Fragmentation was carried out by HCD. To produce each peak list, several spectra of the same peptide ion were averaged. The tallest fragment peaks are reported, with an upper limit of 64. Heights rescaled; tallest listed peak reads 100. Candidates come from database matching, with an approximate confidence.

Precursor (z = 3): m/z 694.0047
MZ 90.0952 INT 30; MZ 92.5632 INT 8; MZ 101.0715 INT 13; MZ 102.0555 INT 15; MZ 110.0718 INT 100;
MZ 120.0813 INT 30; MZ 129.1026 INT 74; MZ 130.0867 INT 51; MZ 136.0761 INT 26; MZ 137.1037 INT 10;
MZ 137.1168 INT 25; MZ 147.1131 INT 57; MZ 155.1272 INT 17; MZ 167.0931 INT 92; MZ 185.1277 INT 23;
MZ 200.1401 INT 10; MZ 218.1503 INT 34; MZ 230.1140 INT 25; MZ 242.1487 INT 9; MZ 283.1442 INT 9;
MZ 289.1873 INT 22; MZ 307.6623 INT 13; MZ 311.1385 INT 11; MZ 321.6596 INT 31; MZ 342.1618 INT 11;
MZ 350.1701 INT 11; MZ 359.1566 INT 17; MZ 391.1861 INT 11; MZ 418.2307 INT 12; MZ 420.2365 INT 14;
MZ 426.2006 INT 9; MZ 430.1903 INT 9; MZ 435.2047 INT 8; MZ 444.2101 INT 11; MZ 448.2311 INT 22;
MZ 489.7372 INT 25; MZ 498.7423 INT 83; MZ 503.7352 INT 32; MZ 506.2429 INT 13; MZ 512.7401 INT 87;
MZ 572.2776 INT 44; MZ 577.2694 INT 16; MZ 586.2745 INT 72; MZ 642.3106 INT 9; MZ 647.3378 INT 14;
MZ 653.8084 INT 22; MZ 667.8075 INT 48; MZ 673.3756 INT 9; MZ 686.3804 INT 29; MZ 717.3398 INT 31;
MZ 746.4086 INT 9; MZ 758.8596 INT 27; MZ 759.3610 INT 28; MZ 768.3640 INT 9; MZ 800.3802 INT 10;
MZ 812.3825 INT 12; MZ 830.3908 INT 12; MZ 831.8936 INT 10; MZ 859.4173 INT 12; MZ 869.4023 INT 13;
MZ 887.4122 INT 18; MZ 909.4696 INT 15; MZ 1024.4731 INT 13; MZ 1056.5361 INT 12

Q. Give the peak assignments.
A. 101.0715 -> immonium Q | 102.0555 -> immonium E | 110.0718 -> immonium H | 120.0813 -> immonium F | 129.1026 -> y1-H2O | 130.0867 -> y1-NH3 | 136.0761 -> immonium Y | 147.1131 -> y1 | 200.1401 -> y2-H2O | 218.1503 -> y2 | 230.1140 -> int(TQ) | 283.1442 -> int(FY-CO) | 289.1873 -> y3 | 311.1385 -> int(FY) | 321.6596 -> b5²⁺ | 350.1701 -> b6²⁺ | 359.1566 -> int(TQE) | 418.2307 -> y4 | 420.2365 -> a4 | 430.1903 -> int(TQEA) | 435.2047 -> b8-H2O²⁺ | 444.2101 -> b8²⁺ | 448.2311 -> b4 | 503.7352 -> b9-H2O²⁺ | 512.7401 -> b9²⁺ | 577.2694 -> b10-H2O²⁺ | 586.2745 -> b10²⁺ | 642.3106 -> b5 | 647.3378 -> y6 | 667.8075 -> b11²⁺ | 717.3398 -> b12²⁺ | 746.4086 -> y7 | 758.8596 -> b13-H2O²⁺ | 759.3610 -> b13-H2O²⁺ isotope | 800.3802 -> b7 | 831.8936 -> b14²⁺ | 859.4173 -> a8 | 869.4023 -> b8-H2O | 887.4122 -> b8 | 909.4696 -> y8 | 1024.4731 -> b9 | 1056.5361 -> y9

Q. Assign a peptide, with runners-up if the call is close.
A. RYGAH(cam)GTSHFYVTQEAAK
Confidence in the match: 98%

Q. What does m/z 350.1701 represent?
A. m/z 350.1701, ion b6²⁺, the first 6 residues (RYGAHG), charge 2+.

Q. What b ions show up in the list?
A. b4, b5, b6, b7, b8, b9, b10, b11, b12 and b14.

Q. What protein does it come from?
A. Acetate kinase (ackA, P0A6A3), residues 178 to 195.